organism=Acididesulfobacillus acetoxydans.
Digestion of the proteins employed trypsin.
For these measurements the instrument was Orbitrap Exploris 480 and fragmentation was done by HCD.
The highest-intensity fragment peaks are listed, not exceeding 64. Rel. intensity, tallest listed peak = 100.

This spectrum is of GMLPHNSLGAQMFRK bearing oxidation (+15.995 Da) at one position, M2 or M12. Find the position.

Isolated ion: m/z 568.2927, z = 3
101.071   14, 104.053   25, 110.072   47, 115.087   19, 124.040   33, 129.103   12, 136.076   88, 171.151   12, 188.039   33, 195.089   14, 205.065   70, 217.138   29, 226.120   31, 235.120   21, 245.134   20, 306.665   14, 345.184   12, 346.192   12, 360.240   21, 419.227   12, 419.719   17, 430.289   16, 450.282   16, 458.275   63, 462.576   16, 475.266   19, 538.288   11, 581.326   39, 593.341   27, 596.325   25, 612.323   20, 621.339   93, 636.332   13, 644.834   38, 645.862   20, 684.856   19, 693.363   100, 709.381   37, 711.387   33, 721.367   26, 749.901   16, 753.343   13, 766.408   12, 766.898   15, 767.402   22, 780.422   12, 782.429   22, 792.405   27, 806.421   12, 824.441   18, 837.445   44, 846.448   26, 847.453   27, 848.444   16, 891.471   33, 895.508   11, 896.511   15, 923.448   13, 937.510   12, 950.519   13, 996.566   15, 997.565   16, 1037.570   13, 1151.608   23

Compatible with b2+ at 205.065, y12++ at 693.363 and y7+ at 837.445: M2. Not compatible: M12. Position of the modification: M2. Written out: GM[+15.9949]LPHNSLGAQMFRK.

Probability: 99%
Peaks accounted for: 101.071: imm. Q; 104.053: imm. M; 110.072: imm. H; 129.103: y1-H2O+; 205.065: b2+; 419.227: y7++; 450.282: y3+; 462.576: y12+++; 581.326: y4+; 636.332: y11-NH3++; 644.834: y11++; 684.856: y12-NH3++; 693.363: y12++; 709.381: y5+; 749.901: y13++; 753.343: b7+; 780.422: y6+; 837.445: y7+; 923.448: b9+; 950.519: y8+; 1037.570: y9+; 1151.608: y10+
Looks chimeric with: RSTIYPQMVGHTIAVHDGRK/4 at m/z 567.31, with 360.240: y3+; 458.275: b4+; 475.266: y4+; 612.323: y5+; 621.339: b5+; 782.429: y7+; 846.448: b7+; 996.566: y9+